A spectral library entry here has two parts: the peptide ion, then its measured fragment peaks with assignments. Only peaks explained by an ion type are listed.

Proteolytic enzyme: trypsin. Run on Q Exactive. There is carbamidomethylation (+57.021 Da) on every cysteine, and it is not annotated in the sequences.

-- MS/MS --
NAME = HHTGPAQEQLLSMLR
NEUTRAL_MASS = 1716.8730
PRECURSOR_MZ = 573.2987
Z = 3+
#Product m/z	relative abundance	ion
158.092	4	y1-NH3+
169.097	7	internal PA
173.129	7	internal LS-CO
175.119	51	y1+
201.123	7	internal LS
214.155	3	internal QL-CO
226.119	3	internal GPA
240.098	21	internal QE-H2O
242.150	3	internal QL
258.108	23	internal QE
271.177	11	y2-NH3+
275.125	51	b2+
288.203	12	y2+
297.156	3	internal PAQ
301.146	4	b6++
365.175	3	b7++
376.173	11	b3+
415.183	4	b4-H2O+
419.244	22	y3+
433.194	50	b4+
489.250	3	y4-NH3+
506.276	94	y4+
583.273	9	b6-H2O+
601.285	45	b6+
619.360	100	y5+
711.332	8	b7-H2O+
729.342	24	b7+
732.444	71	y6+
842.490	3	y7-H2O+
843.473	16	y7-NH3+
858.387	13	b8+
860.502	43	y7+
986.445	13	b9+
989.545	25	y8+
Est. probability: 0.99

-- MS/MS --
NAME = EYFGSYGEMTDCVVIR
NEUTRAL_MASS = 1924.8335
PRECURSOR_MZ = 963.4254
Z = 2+
#Product m/z	relative abundance	ion
136.076	52	Imm-Y
175.119	35	y1+
205.097	22	internal FG
265.118	74	a2+
274.119	24	internal FGS-H2O
275.102	7	b2-H2O+
288.203	13	y2+
292.129	12	internal FGS
293.113	60	b2+
387.271	13	y3+
422.171	28	b3-H2O+
479.194	7	b4-H2O+
646.370	33	y5+
761.397	9	y6+
862.444	38	y7+
993.488	51	y8+
1122.525	8	y9+
1179.550	100	y10+
1342.614	44	y11+
1486.667	42	y13+
Est. probability: 0.99

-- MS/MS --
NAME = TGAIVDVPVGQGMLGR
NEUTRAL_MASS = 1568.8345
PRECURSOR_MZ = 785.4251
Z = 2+
#Product m/z	relative abundance	ion
157.133	4	internal AI-CO
159.076	19	b2+
169.133	3	internal VP-CO
171.113	2	internal LG
175.119	4	y1+
185.129	4	internal AI
185.165	3	internal IV-CO
197.128	2	internal VP
213.160	3	internal IV
230.114	59	b3+
232.141	4	y2+
242.150	4	internal GAI
315.202	20	a4+
325.187	3	b4-H2O+
328.186	7	internal IVD
343.197	19	b4+
399.224	3	internal AIVD
414.271	4	a5+
424.256	3	b5-H2O+
442.266	5	b5+
533.287	3	y5+
539.282	6	b6-H2O+
557.293	12	b6+
656.361	2	b7+
718.366	8	y7+
817.435	3	y8+
897.464	3	y9-NH3+
914.488	100	y9+
1013.556	24	y10+
1128.582	31	y11+
1227.651	22	y12+
Est. probability: 0.99

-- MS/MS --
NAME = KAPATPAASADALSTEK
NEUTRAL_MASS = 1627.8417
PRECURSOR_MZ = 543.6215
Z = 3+
#Product m/z	relative abundance	ion
129.103	100	y1-H2O+
130.087	30	y1-NH3+
147.113	44	y1+
183.113	8	b2-NH3+
230.114	16	internal AAS
240.135	22	internal APA
256.093	7	internal SAD-H2O
258.145	24	y2-H2O+
270.145	35	internal PAT
274.104	7	internal SAD
276.155	13	y2+
377.203	21	y3+
451.267	25	b5-H2O+
464.236	39	y4+
469.277	39	b5+
577.321	23	y5+
637.367	29	b7+
648.356	26	y6+
763.384	48	y7+
777.428	15	b9-H2O+
834.421	39	y8+
921.453	23	y9+
992.489	7	y10+
Est. probability: 0.99